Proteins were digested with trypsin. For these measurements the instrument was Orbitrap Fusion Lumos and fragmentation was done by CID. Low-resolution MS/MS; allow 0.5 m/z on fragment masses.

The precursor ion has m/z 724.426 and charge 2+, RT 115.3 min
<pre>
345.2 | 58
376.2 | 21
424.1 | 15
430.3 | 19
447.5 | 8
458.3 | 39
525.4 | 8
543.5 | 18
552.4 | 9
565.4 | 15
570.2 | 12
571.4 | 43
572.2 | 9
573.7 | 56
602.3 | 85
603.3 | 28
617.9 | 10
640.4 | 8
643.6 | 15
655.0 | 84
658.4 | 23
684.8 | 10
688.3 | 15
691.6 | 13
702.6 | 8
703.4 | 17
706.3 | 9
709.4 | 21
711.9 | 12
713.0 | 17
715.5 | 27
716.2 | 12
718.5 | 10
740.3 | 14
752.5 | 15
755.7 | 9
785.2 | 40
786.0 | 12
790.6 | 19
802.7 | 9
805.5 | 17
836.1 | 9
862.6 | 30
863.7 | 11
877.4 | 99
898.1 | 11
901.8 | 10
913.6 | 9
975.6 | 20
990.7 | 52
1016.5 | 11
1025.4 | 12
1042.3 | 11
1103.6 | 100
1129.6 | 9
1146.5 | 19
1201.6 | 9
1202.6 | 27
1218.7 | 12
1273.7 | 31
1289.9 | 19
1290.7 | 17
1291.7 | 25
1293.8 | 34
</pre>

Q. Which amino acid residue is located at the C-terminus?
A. Arginine, R.

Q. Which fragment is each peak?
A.
b1 or y3: 345.2
a2 or y8-H2O(2+): 430.3
b2: 458.3
a3 or y10-H2O(2+): 543.5
y10(2+): 552.4
b3: 571.4
b3 iso1: 572.2
b4-H2O: 640.4
b4: 658.4
precursor-H2O(2+): 715.5
y7: 790.6
b5: 805.5
b6: 862.6
b6 iso1: 863.7
y8: 877.4
b7: 975.6
y9: 990.7
y10: 1103.6
b9: 1202.6
b10: 1273.7

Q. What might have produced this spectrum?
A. [+229.1629]-DLISFGLQVAR - very high, 99%